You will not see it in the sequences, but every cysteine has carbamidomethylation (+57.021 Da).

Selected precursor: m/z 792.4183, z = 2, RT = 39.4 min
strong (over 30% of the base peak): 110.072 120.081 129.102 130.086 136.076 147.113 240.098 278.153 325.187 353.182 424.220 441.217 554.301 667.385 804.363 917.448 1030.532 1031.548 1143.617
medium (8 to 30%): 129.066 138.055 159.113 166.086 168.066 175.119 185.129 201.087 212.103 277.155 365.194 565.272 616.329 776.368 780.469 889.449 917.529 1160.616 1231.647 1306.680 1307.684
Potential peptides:
- [Gln->pyro-Glu]-QQIAENHIILYMK (0.99)
Modifications: cyclisation to pyroglutamate on the N-terminus | Bonds covered: 10 of 12 | Protein: Glutaredoxin (VSAL_I1859, B6ENQ0) | Location: 9-21 | Observed mass: 1582.822 Da | Stretches of unproven order: Q1-Q2, E5-N6
What each peak is:
immonium H	110.072
y1-H2O+	129.102
y1-NH3+	130.086
immonium Y	136.076
y1+	147.113
internal IA	185.129
internal AE	201.087
a2+	212.103
b2+	240.098
internal LY	277.155
y2+	278.153
a3+	325.187
b3+	353.182
internal NHI	365.194
b4+	424.220
y3+	441.217
y4+	554.301
y10++	616.329
y5+	667.385
a7+	776.368
y6+	780.469
b7+	804.363
a8+	889.449
b8+	917.448
y7+	917.529
b9+	1030.532
b10+	1143.617
y9+	1160.616
y10+	1231.647
b11+	1306.680
b11+ 13C	1307.684

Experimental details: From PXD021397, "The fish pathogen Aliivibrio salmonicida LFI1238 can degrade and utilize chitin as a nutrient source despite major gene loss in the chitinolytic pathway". Derived from Aliivibrio salmonicida LFI1238. Recorded for this sample: strain: LFI1238; medium: minimal medium with 1% beta-chitin as sole carbon source; time: mid-exponential phase. Proteolysis: trypsin. Spectra from Q Exactive, fragmentation method HCD.